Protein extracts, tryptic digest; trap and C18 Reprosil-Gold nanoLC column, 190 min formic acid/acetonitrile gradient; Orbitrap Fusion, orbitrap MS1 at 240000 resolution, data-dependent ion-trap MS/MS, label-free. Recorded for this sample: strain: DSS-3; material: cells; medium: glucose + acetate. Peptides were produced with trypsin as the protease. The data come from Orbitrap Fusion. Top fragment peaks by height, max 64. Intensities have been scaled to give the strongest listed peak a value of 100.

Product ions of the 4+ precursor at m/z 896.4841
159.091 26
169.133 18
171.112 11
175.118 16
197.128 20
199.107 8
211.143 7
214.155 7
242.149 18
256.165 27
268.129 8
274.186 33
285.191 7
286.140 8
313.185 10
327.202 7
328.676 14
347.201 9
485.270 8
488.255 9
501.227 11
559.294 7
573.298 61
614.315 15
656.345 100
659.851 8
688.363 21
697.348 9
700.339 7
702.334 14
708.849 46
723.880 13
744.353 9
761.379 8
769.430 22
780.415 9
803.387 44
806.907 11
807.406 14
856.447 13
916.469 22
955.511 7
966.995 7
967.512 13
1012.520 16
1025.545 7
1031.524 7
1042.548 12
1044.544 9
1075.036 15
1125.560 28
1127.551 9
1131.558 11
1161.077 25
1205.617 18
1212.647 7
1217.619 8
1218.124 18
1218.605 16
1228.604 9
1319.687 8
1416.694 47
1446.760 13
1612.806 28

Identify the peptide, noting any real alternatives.
LGNTVEFPIAYLGAIAAGIVPVPTSSQLTEPETAR
Est. probability: 99%

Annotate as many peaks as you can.
internal VP-CO = 169.13 | b(2) = 171.11 | y(1) = 175.12 | internal VP = 197.13 | internal PT = 199.11 | internal PI = 211.14 | internal QL-CO = 214.16 | internal QL = 242.15 | internal AIA = 256.17 | b(3)-NH3 = 268.13 | internal PTS = 286.14 | internal GAIA = 313.19 | internal AIAA = 327.20 | y(3) = 347.20 | b(5) = 485.27 | internal PTSSQ = 501.23 | y(5) = 573.30 | b(6) = 614.32 | y(13)-NH3++ = 700.34 | y(6) = 702.33 | y(13)++ = 708.85 | b(7)-NH3 = 744.35 | b(7) = 761.38 | y(7) = 803.39 | y(15)++ = 806.91 | y(15)++ isotope = 807.41 | y(16)++ = 856.45 | y(8) = 916.47 | y(20)++ = 1012.52 | b(10) = 1042.55 | y(10) = 1131.56 | b(11) = 1205.62 | y(11) = 1218.61 | y(13) = 1416.69 | b(14) = 1446.76 | y(15) = 1612.81
Looks chimeric with: GGQQEVLQAAIDKGDITIVGEAYTDGWLPANAQR (4+, m/z 896.95): y(4) = 488.26 | y(5) = 559.29 | y(6) = 656.35 | y(7) = 769.43 | y(8) = 955.51 | y(10) = 1127.55 | y(11) = 1228.60